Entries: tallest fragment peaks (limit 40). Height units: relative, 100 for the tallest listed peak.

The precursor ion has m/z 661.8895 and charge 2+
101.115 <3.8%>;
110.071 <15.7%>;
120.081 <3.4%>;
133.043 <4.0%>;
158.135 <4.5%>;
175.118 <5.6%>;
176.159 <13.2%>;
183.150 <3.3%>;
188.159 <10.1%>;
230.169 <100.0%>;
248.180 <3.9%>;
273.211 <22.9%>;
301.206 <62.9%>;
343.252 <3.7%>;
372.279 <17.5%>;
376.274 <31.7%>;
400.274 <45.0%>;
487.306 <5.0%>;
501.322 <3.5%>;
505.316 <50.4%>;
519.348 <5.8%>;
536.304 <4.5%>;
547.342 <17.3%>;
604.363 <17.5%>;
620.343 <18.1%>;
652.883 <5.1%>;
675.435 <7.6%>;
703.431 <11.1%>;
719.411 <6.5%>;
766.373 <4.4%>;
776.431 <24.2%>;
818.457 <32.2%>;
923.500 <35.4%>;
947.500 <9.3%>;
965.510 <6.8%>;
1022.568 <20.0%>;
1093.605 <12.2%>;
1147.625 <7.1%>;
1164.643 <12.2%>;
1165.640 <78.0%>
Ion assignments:
y_1 +K(+229.16)	376.27
y_2 +E	505.32
y_3 +D	620.34
y_4 +V	719.41
y_5 +G	776.43
y_6 +F	923.50
y_7 +V	1022.57
b_1 +(+229.16)-A	301.21
b_2 +V	400.27
b_3 +F	547.34
b_4 +G	604.36
b_5 +V	703.43
b_6 +D	818.46
b_7 +E	947.50
y_2-H2O	487.31
a_1	273.21
a_2	372.28
a_3	519.35
a_5	675.44
precursor-H2O++	652.88
Imm-F	120.08
cleaved tag	230.17
Leading candidate: (+229.16)-AVFGVDEK(+229.16)
P(correct): 99%
Lower-ranked matches: none
Mods: a TMT 6/10/11-plex tag on the N-terminus and a TMT 6/10/11-plex tag on K8; Elemental formula: C55[13C]8H101N11[15N]2O17; Calculated mass: 1321.7647 Da; Cleavages seen: 7 of 7; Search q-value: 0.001; Order not shown by the fragments: none

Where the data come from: The sample was obtained from Nematostella vectensis. Conditions of this sample: material: decellularized mesoglea (extracellular matrix). Proteolytic enzyme: trypsin. Mass spectrometer used: Q Exactive.